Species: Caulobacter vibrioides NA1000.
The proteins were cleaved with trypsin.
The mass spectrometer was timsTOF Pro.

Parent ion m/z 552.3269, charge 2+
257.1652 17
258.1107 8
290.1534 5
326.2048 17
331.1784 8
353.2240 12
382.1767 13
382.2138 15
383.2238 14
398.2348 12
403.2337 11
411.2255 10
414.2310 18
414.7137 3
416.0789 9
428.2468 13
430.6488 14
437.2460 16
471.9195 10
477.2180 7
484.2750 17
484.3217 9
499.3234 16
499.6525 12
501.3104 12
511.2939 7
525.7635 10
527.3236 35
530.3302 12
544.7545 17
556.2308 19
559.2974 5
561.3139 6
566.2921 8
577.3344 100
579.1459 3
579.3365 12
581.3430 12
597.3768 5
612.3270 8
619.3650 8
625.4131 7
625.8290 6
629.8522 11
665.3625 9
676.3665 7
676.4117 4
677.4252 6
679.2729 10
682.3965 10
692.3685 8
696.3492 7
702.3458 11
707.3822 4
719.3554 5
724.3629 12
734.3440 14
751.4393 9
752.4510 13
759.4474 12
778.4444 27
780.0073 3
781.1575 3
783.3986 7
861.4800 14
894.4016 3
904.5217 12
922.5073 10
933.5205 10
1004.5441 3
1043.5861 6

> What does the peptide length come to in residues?
It contains 11 residues.

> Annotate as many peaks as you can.
y3 (326.2048) | y4 (383.2238) | b4 (414.2310) | a5 (499.3234) | b5 (527.3236) | y6 (577.3344) | b8 (778.4444) | y9 (904.5217)

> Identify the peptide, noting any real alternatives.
{"AKVDIPPGPPI": "98%"}

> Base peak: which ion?
m/z 577.3344 represents y6, namely the last 6 residues (PPGPPI), charge 1+.

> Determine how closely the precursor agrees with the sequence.
Error in ppm: +0.5 (calculated m/z 552.3266).

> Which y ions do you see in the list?
y3, y4, y6 and y9.